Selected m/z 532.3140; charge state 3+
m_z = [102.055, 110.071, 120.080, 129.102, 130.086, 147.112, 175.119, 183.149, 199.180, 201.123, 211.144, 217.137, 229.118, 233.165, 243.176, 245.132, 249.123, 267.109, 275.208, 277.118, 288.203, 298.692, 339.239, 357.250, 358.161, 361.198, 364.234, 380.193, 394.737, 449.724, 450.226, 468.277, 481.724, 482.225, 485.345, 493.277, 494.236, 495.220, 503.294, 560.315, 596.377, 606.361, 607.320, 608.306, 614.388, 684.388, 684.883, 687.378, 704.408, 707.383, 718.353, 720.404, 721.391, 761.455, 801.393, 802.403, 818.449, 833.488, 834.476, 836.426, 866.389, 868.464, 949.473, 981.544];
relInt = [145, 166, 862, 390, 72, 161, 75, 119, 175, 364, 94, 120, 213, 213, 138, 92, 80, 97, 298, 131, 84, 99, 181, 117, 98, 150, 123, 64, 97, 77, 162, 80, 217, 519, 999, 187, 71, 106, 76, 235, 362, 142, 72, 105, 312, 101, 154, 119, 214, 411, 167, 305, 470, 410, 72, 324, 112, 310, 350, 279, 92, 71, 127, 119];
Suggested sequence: LLHELN(deam)LFEPIKK (confidence 0.95)
Chemical formula: C76H123N17O20 | Monoisotopic mass: 1593.9130 Da | Mass error: +4.5 ppm | Intensity explained: 61% | Bond coverage: 10 of 12 | Organism: Prevotella intermedia | Precursor neutral mass: 1593.920 Da | Order not fixed by the main ion series: P10-I11
Interpreted peaks:
102.06	Imm-E
110.07	Imm-H
120.08	Imm-F
129.10	y1-18
130.09	y1-17
147.11	y1
183.15	int. PI-28
199.18	a2
201.12	int. LN(deam)-28
211.14	int. PI
229.12	int. LN(deam)
243.18	y4^2
249.12	int. FE-28
267.11	int. HE
275.21	y2
277.12	int. FE
298.69	y5-18^2
339.24	int. PIK
358.16	int. ELN(deam)
361.20	b6^2
364.23	b3
380.19	int. LHE
485.35	y4
493.28	b4
495.22	int. HELN(deam)
596.38	y5-18
606.36	b5
614.39	y5
684.88	y11^2
721.39	b6
761.46	y6
834.48	b7
981.54	b8

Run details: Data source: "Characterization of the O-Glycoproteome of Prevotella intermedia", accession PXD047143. Material from Prevotella intermedia ATCC 25611 = DSM 20706 was analysed. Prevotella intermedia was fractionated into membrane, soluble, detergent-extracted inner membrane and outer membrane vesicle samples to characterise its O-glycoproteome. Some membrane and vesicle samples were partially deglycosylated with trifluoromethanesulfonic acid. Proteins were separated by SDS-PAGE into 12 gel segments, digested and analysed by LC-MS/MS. Conditions of this sample: strain: ATCC 25611. The protein sample was treated with trypsin for digestion. Fragmentation was carried out by HCD, with Orbitrap Fusion Lumos as the instrument.